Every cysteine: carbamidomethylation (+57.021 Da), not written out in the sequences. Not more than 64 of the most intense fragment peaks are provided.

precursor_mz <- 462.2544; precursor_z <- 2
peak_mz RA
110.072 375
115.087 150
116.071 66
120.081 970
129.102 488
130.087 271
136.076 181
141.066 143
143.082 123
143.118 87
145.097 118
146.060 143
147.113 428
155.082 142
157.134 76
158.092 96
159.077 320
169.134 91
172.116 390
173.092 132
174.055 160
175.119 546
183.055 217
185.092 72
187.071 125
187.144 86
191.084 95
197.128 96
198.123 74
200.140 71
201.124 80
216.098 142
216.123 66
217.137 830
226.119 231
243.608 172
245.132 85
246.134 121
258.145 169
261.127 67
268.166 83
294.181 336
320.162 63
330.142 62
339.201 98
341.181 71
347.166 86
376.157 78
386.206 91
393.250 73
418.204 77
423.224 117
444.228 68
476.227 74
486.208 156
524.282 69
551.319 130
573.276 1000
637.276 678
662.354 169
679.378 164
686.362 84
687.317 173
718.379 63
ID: MIQSAVFK
Probability: 98%
Not ruled out: -
Modifications: none; Formula: C42H70N10O11S; Calculated mass: 922.4946 Da; Share of listed intensity explained: 34%; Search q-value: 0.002
Explained peaks:
F immonium: 120.081
y1-H2O: 129.102
y1-NH3: 130.087
y1: 147.113
a2: 217.137
b2: 245.132
int SAV: 258.145
y2: 294.181
int QSAV: 386.206
y3: 393.250
y5: 551.319
y6-NH3: 662.354
y6: 679.378

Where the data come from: Species in the dataset: Spodoptera frugiperda and Trichoplusia ni. The sample: strain: Sf21; material: cells; extract: tryptic peptides, high pH reversed-phase prefractionated; method: MaxQuant Andromeda peak list, HCD FTMS. Enzyme used for proteolysis: trypsin. Charge deconvolution was applied to those fragments whose charge was readable.